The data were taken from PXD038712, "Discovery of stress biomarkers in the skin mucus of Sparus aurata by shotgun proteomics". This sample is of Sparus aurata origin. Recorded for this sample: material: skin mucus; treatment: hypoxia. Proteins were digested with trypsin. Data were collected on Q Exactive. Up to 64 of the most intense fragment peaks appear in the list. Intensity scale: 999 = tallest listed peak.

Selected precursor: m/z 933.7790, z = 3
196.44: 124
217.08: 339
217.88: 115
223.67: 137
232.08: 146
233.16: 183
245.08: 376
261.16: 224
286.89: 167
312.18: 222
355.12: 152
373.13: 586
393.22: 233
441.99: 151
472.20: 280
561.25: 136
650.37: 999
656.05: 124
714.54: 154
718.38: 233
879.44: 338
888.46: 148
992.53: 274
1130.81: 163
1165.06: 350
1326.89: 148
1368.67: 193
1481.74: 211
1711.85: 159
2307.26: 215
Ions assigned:
m/z 312.18: y2 +HR
m/z 650.37: y5 +PIQ
m/z 879.44: y8 +GGD
m/z 992.53: y9 +L
m/z 1368.67: y12 +DNF
m/z 1481.74: y13 +L
m/z 245.08: b2 +DE
m/z 373.13: b3 +Q
m/z 472.20: b4 +V
m/z 355.12: b3-18
m/z 217.08: a2
m/z 232.08: int. AC[Carbamidomethyl]
m/z 233.16: int. FL-28
m/z 261.16: int. FL
Putative peptide: DEQVAC[Carbamidomethyl]AMLATQLDNFLGGDPIQHR - fairly high, 90%
Mass error: +1.3 ppm
Explained intensity: 62%
Protein match: Macrophage-capping protein (CAPG, A0A671VU84)
Location: 88-112
Protein's organism: Sparus aurata
Order not shown by the fragments: D1-E2, A5-Q12, D14-F16, G18-D20, P21-Q23, H24-R25